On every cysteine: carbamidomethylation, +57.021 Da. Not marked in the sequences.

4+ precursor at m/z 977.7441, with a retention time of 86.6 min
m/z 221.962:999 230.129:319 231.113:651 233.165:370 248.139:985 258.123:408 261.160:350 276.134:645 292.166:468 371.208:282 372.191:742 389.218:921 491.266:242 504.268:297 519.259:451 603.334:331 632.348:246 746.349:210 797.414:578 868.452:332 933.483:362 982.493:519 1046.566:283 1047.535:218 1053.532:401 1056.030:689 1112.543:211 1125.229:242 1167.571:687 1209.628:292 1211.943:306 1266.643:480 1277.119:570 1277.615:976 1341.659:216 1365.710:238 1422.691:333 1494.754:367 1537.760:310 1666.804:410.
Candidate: QFLFISSAGIYKPTDEPPHVE(me)GDVVNANAGHVEVEK
Confidence: doubtful
Alternatives: QFLFISSAGIYKPTD(me)EPPHVEGDVVNANAGHVEVEK [doubtful]
These differ only in where the modification sits.
Measured neutral mass: 3906.947 Da
Matched peaks for the leading candidate: 233.165 [internal-FL-CO] | 248.139 [a_2] | 258.123 [b_2-H2O] | 261.160 [internal-FL] | 276.134 [b_2] | 292.166 [internal-YK] | 371.208 [b_3-H2O] | 372.191 [b_3-NH3] | 389.218 [b_3] | 504.268 [y_4] | 519.259 [b_4-NH3] | 603.334 [y_5] | 632.348 [b_5-NH3] | 797.414 [y_7] | 868.452 [y_8] | 933.483 [b_9-H2O] | 982.493 [y_9] | 1046.566 [b_10-H2O] | 1053.532 [y_10] | 1056.030 [y_20(2+)] | 1167.571 [y_11] | 1209.628 [b_11-H2O] | 1266.643 [y_12] | 1277.119 [y_24(2+)] | 1277.615 [y_24(2+) M+1] | 1365.710 [y_13] | 1422.691 [y_26(2+)] | 1537.760 [y_15]

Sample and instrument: Species sampled: Cajanus cajan. Experimental condition: material: leaf. Proteolytic enzyme: trypsin. Which instrument? Q Exactive HF.